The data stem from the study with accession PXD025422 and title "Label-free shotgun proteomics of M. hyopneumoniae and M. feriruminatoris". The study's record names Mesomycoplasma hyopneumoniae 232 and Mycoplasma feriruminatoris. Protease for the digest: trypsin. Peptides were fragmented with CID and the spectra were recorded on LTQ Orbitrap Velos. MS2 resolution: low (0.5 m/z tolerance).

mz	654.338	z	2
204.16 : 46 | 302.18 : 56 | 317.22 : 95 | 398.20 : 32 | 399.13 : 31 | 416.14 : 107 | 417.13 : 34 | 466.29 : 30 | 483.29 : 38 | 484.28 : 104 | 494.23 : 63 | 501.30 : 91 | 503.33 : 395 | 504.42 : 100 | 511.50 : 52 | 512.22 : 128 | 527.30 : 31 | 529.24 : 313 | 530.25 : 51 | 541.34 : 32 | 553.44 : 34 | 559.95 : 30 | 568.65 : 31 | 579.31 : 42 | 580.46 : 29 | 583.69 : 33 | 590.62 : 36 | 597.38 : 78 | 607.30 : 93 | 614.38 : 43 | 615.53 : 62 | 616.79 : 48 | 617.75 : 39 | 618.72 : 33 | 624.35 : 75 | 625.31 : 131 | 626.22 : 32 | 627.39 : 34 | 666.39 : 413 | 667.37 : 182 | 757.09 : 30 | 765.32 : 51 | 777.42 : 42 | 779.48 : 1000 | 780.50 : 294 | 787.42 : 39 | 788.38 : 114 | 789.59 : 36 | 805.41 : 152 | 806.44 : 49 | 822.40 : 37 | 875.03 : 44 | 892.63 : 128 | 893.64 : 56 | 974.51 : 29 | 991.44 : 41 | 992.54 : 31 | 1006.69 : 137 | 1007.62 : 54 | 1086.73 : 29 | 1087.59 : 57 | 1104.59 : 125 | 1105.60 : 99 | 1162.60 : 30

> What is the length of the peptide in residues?
Length: 11 residues.

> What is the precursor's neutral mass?
1306.661 Da, i.e. (m/z − 1.00728) × 2.

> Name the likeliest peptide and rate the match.
DGENILYWIGK
Match probability: 99%

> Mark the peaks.
204.16 y2
302.18 b3
317.22 y3
398.20 b4-H2O
416.14 b4
417.13 b4 M+1
501.30 a5
503.33 y4
504.42 y4 M+1
512.22 b5-NH3
529.24 b5
530.25 b5 M+1
614.38 a6
624.35 b6-H2O
625.31 b6-NH3
626.22 b6-NH3 M+1
666.39 y5
667.37 y5 M+1
777.42 a7
779.48 y6
780.50 y6 M+1
787.42 b7-H2O
788.38 b7-NH3
805.41 b7
806.44 b7 M+1
892.63 y7
893.64 y7 M+1
974.51 b8-NH3
991.44 b8
992.54 b8 M+1
1006.69 y8
1007.62 y8 M+1
1087.59 b9-NH3
1104.59 b9
1105.60 b9 M+1

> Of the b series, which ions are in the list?
b3, b4, b5, b7, b8 and b9.

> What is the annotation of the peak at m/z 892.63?
Assignment for m/z 892.63: y7, i.e. the last 7 residues (ILYWIGK), charge 1+.

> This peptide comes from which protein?
Uncharacterized protein (mhp619, Q5ZZT8, Mesomycoplasma hyopneumoniae), residues 448 to 458.